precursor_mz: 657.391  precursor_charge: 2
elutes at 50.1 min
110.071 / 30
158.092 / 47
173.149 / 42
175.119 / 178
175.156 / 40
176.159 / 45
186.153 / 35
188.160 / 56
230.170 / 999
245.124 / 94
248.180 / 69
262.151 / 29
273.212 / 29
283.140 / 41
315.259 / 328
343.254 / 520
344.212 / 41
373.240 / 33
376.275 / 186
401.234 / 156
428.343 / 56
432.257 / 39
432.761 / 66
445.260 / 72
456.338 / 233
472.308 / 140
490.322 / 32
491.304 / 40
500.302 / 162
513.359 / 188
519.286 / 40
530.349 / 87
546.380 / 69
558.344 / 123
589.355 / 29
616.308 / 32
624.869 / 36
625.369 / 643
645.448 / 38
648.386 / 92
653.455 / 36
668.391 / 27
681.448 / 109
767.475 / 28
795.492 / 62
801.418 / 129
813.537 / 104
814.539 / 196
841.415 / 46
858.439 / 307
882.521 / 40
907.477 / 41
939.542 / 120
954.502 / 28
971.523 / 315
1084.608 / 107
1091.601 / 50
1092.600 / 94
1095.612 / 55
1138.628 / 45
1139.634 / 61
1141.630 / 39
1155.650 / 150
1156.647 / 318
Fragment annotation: cleaved tag at 230.170, b1 at 343.254, a1 at 315.259, y10 at 971.523, y9 at 858.439, b2 at 456.338, b3 at 513.359, y1 at 175.119, y8 at 801.418, b8 at 939.542, b5 at 681.448, y2-NH3 at 245.124, parent-H2O^2+ at 648.386, b6 at 795.492, a2 at 428.343, y1-NH3 at 158.092, y9-NH3 at 841.415, internal PAN at 283.140, y5 at 519.286, b7 at 882.521, y4 at 432.257, a5 at 653.455, y6-NH3 at 616.308, y2 at 262.151, y10-NH3 at 954.502
Plausible peptides:
- (tmt)-LLGPANSGLSR - 0.99
Modified residues: a TMT 6/10/11-plex tag on the N-terminus
Calculated monoisotopic mass: 1312.7666 Da
Cleavages seen: 9 of 10
Protein match: Nucleoside diphosphate kinase homolog 7 (Nme7, Q9QXL8)
Protein positions: 194-204
Probably co-isolated: (tmt)-NGVPAVGLK(tmt), 2+, precursor 656.92. Ions: y1 at 376.275, b2 at 401.234, b3 at 500.302, y3 at 546.380, y4 at 645.448, b5 at 668.391, y6 at 813.537

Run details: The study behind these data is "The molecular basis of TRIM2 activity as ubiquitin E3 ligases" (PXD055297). Species listed for the study: Homo sapiens and Mus musculus. Proteins were subjected to digestion with trypsin. Precursor fragmentation: HCD.